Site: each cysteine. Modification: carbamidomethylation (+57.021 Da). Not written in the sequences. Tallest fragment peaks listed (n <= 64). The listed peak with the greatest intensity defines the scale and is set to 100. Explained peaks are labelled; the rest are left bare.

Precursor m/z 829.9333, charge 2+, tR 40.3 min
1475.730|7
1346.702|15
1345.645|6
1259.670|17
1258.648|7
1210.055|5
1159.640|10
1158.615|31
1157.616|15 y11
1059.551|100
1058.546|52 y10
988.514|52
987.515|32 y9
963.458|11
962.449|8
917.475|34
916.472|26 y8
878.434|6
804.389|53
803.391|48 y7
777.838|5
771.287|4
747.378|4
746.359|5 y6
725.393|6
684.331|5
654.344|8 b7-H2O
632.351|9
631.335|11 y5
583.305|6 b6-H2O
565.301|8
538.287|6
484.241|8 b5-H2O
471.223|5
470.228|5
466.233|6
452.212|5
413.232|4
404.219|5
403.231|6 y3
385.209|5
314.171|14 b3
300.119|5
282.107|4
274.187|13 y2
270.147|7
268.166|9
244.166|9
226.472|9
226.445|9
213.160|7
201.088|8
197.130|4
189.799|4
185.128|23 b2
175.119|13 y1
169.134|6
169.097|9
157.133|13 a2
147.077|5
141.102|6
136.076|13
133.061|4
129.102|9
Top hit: LAESTVAALGDEVEVR
Match probability: 0.99
Mods: none
Elemental formula: C70H119N19O27
Calculated monoisotopic mass: 1657.8523 Da
Mass error: -0.1 ppm
Cleavages seen: 12 of 15
Observed mass: 1657.852 Da

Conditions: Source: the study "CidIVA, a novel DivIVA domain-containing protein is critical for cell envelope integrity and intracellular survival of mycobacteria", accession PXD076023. Experimental condition: organism: Mycobacterium smegmatis; material: cell lysate immunoprecipitate; treatment: anti-FLAG pull-down; time: 12 h growth. Digestion: trypsin. Tandem mass spectra were obtained on orbitrap by means of HCD fragmentation.